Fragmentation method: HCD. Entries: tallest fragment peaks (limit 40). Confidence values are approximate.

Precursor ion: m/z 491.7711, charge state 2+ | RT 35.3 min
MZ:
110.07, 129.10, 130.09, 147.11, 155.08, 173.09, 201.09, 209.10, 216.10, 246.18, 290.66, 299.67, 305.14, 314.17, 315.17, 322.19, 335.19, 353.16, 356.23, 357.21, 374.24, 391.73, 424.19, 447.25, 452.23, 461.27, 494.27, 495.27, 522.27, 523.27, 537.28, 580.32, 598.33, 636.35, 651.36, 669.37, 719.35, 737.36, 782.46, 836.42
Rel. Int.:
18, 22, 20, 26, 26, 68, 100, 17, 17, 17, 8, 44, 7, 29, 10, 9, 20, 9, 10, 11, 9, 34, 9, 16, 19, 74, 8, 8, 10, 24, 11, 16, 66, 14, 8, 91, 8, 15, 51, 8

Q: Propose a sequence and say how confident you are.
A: AEIAHSQVK (prob. 99%)

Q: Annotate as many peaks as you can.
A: 201.09 b2; 669.37 y6; 461.27 y4; 173.09 a2; 598.33 y5; 782.46 y7; 299.67 y5(2+); 391.73 y7(2+); 314.17 b3; 147.11 y1; 129.10 y1-18; 130.09 y1-17; 335.19 y6(2+); 452.23 internal HSQV; 110.07 Imm-H; 216.10 internal SQ; 246.18 y2; 209.10 internal AH; 580.32 y5-18; 447.25 y8-18(2+); 737.36 b7; 357.21 y3-17; 315.17 internal SQV; 522.27 b5; 356.23 y3-18; 322.19 internal IAH; 353.16 internal HSQ; 374.24 y3; 719.35 b7-18; 494.27 a5; 290.66 y5-18(2+); 651.36 y6-18; 836.42 b8